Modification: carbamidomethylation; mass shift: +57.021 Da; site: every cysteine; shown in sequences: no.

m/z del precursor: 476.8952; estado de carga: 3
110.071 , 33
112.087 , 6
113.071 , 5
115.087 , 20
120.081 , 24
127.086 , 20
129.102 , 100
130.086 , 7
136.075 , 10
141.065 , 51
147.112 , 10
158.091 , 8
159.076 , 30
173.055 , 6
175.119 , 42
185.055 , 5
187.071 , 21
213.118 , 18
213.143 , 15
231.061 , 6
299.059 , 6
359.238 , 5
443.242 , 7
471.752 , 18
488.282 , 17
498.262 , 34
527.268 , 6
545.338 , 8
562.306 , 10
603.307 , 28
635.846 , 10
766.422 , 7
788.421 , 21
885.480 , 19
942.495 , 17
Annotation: 175.119 y1 | 359.238 y3 | 488.282 y4 | 603.307 y5 | 788.421 y7 | 885.480 y8 | 443.242 y8²⁺ | 942.495 y9 | 471.752 y9²⁺ | 187.071 b2 | 158.091 y1-NH3 | 527.268 y10-NH3²⁺ | 159.076 a2 | 112.087 Imm-R-NH3
Shortlist:
#1 ADDGQGPGKDEALR (prob. 0.99)
Modified residues: none; Elemental formula: C57H93N19O24; From protein: Golgi integral membrane protein 4 (DPMN_162102, A0A9D4EPZ3); Residues: 424-437; Species: Dreissena polymorpha; Observed mass: 1427.664 Da; Stretches of unproven order: A1-D2, D3-Q5, G8-K9, A12-L13

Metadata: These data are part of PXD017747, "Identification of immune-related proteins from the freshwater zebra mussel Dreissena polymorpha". The sample was taken from Dreissena polymorpha. Digestion: trypsin. Mass spectrometer used: Q Exactive HF.